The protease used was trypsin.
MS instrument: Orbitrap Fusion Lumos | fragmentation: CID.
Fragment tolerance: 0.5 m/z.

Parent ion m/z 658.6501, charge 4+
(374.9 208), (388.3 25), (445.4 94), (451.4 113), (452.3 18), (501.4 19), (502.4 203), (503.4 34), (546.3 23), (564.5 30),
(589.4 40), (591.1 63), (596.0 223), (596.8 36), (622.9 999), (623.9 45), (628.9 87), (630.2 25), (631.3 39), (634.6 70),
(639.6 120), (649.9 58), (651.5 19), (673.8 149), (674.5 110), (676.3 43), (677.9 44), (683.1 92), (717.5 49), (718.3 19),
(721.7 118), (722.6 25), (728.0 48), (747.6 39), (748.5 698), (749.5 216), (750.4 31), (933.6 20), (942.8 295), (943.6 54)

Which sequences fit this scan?
(tmtpro)-TSILAVSDVSSSK(tmtpro)PSIK(tmtpro)
Confidence in the match: very high

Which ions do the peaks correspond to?
- 451.4: y1
- 564.5: y2
- 651.5: y3
- 748.5: y4
- 374.9: y4++
- 591.1: y5++
- 721.7: y8++
- 445.4: b6++
- 596.0: b9++
- 639.6: b10++
- 683.1: b11++
- 942.8: b13++
- 673.8: b11-H2O++
- 717.5: b12-H2O++
- 452.3: y1 isotope
- 749.5: y4 isotope

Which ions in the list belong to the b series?
b6, b9, b10, b11 and b13.

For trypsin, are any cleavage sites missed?
It has none.